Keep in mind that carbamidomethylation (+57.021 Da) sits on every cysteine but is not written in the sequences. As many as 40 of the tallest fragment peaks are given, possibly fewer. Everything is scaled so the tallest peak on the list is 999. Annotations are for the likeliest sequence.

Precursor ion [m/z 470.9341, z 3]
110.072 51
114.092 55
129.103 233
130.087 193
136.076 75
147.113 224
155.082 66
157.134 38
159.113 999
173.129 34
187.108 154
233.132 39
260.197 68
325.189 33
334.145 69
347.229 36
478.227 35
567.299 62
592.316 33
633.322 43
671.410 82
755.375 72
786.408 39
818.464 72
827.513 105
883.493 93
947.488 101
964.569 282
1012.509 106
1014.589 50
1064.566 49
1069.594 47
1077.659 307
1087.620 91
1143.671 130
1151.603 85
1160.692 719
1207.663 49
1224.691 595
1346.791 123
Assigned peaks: 147.113 -> y1 +K; 260.197 -> y2 +L; 347.229 -> y3 +S; 671.410 -> y6 +PNL; 827.513 -> y7 +R; 964.569 -> y8 +H; 1077.659 -> y9 +L; 1224.691 -> y10 +M[Oxidation]; 187.108 -> b2 +SV; 334.145 -> b3 +M[Oxidation]; 1064.566 -> b9; 1151.603 -> b10 +S; 129.103 -> y1-H2O; 130.087 -> y1-NH3; 1160.692 -> y10-CH4SO; 1207.663 -> y10-NH3; 567.299 -> b10-H2O(2+); 159.113 -> a2; 325.189 -> int(PNL); 110.072 -> immonium H
Potential peptides:
- SVM[Oxidation]LHRPNLSLK (0.99)
Modified residues: oxidation on M3
Monoisotopic mass: 1409.7813 Da
Mass error: -0.6 ppm
Measured neutral mass: 1409.780 Da
Order taken from the database: S1-V2, P7-L9

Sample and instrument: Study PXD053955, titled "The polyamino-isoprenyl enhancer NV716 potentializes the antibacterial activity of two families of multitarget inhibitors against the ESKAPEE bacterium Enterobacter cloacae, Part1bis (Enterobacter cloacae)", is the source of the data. Organism: Enterobacter cloacae. Conditions of this sample: strain: ATCC 23355; material: cell lysate; extract: streptavidin enrichment of click-labelled proteins. Protease for the digest: trypsin. Analysis was carried out on Q Exactive Plus. Peaks come from MaxQuant's processed lists, in which most multiply charged fragments are given as 1+.